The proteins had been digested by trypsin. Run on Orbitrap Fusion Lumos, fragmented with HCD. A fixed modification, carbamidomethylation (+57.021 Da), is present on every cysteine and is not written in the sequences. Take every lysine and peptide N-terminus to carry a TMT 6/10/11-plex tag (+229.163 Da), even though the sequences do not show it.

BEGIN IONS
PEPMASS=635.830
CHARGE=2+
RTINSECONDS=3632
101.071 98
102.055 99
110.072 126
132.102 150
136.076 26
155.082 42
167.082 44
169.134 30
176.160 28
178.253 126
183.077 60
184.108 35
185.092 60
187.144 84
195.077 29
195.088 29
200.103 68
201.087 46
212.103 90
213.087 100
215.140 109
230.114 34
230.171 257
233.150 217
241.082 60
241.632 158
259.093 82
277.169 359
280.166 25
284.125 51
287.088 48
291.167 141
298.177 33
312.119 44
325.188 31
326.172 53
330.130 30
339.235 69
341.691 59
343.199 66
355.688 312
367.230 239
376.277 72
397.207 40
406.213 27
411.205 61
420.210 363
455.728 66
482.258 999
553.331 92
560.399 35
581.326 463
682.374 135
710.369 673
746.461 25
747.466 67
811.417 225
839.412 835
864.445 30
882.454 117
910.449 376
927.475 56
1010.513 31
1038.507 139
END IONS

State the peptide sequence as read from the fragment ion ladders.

Precursor record: m/z 635.830 | charge 2+ | neutral mass 1269.645 Da.

b fragments, read from the N-terminus, starting with one proton (1.007):
b1 367.230: +366.223 = H with the terminal +229.16
b2 482.258: +115.028 = D
b3 581.326: +99.068 = V
b4 710.369: +129.043 = E
b5 839.412: +129.043 = E
b6 910.449: +71.037 = A
b7 1038.507: +128.058 = Q
Last b ion to whole peptide (MH+, less water): 214.14 = a gap that could be L/I + T

Putting the steps together: HDVEEAQ[214.14 Da]. This is not a full sequence.

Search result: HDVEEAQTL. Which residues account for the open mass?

214.14 = TL (calculated 214.132)
Its calculated mass is 1269.640 Da, and the precursor gives 1269.645.

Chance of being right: 99%
What each peak is:
101.071 → imm Q
102.055 → imm E
110.072 → imm H
132.102 → y(1)
183.077 → int. EA-H2O
200.103 → int. AQ
201.087 → int. EA
212.103 → int. QT-H2O
215.140 → y(2)-H2O
230.114 → int. QT
230.171 → intact tag
233.150 → y(2)
241.082 → int. EE-H2O
259.093 → int. EE
312.119 → int. EEA-H2O
330.130 → int. EEA
339.235 → a(1)
343.199 → y(3)-H2O
355.688 → b(4)++
367.230 → b(1)
411.205 → b(5)-H2O++
420.210 → b(5)++
455.728 → b(6)++
482.258 → b(2)
553.331 → a(3)
581.326 → b(3)
682.374 → a(4)
710.369 → b(4)
811.417 → a(5)
839.412 → b(5)
882.454 → a(6)
910.449 → b(6)
1010.513 → a(7)
1038.507 → b(7)